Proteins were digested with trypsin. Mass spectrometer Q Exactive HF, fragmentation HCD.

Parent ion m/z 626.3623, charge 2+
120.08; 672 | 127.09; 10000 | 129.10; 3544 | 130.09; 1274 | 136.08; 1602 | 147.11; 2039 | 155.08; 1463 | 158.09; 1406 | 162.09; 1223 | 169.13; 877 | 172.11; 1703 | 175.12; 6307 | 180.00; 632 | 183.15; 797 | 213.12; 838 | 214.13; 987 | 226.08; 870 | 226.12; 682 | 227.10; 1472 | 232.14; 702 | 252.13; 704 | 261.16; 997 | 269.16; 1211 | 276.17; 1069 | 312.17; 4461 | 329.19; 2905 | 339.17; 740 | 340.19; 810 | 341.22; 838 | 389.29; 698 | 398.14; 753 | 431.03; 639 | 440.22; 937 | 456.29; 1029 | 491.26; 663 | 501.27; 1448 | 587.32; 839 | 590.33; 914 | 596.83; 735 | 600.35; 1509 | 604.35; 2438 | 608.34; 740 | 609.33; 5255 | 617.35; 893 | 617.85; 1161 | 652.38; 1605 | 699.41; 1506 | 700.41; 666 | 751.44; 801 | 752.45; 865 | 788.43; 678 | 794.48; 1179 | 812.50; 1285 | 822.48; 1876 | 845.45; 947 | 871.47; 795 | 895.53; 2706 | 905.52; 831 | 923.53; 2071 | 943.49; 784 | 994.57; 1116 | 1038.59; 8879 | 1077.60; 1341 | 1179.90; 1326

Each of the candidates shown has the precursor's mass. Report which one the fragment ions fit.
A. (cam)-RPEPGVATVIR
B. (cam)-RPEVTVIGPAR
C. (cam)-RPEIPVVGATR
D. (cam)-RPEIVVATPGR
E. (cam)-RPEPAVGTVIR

Choice D ((cam)-RPEIVVATPGR).

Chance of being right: 85%
Fragment assignments:
m/z 127.09: int PG-CO
m/z 155.08: int PG
m/z 158.09: y1-NH3
m/z 175.12: y1
m/z 214.13: b1
m/z 227.10: int PE
m/z 232.14: y2
m/z 312.17: y3-NH3
m/z 329.19: y3
m/z 340.19: int PEI
m/z 440.22: b3
m/z 501.27: y5
m/z 600.35: y6
m/z 617.35: precursor-H2O++
m/z 617.85: precursor-NH3++
m/z 652.38: b5
m/z 699.41: y7
m/z 751.44: b6
m/z 794.48: y8-H2O
m/z 812.50: y8
m/z 822.48: b7
m/z 895.53: a8
m/z 905.52: b8-H2O
m/z 923.53: b8
m/z 1038.59: y10
m/z 1077.60: b10